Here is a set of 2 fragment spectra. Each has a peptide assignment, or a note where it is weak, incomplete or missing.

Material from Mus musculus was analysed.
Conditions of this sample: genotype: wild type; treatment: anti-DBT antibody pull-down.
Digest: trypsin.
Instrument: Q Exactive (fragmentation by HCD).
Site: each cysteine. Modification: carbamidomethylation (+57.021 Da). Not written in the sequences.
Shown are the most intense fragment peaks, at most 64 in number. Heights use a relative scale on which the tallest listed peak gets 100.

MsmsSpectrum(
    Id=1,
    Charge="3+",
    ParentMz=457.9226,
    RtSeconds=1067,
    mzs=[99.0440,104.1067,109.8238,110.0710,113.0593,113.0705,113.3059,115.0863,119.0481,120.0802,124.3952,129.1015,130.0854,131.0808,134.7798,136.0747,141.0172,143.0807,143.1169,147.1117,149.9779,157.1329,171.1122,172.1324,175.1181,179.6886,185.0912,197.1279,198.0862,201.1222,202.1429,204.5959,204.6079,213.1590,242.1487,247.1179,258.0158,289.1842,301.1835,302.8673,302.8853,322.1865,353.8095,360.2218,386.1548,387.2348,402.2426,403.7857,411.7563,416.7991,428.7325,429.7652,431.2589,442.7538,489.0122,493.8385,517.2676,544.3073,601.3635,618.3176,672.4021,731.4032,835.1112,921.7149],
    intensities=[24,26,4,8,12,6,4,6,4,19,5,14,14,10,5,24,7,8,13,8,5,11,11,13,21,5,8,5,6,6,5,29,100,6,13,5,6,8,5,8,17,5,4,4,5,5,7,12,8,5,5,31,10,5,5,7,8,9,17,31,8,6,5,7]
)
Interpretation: GTGIAAQTAGIAAAAK
Reliability: 90%
Mass error: -4.2 ppm | Protein: Small ribosomal subunit protein uS11m (Mrps11, Q9DCA2) | Order not fixed by the main ion series: G1-T8, G10-I11
What each peak is: 147.1117 = y1 | 289.1842 = y3 | 360.2218 = y4 | 431.2589 = y5 | 601.3635 = y7 | 301.1835 = y7²⁺ | 672.4021 = y8 | 129.1015 = y1-H2O | 130.0854 = y1-NH3 | 201.1222 = y2-NH3 | 198.0862 = b3-H2O | 131.0808 = a2

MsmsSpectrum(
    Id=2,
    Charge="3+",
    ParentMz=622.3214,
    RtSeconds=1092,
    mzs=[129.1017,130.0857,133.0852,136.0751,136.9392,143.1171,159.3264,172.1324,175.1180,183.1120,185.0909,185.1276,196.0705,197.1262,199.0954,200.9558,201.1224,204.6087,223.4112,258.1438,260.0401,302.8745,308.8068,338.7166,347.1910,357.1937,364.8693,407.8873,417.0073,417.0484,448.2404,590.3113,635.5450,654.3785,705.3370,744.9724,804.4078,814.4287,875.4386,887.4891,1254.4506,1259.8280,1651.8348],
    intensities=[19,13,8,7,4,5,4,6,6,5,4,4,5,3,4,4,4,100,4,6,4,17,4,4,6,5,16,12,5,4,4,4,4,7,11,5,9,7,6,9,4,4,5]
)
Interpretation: no peptide assigned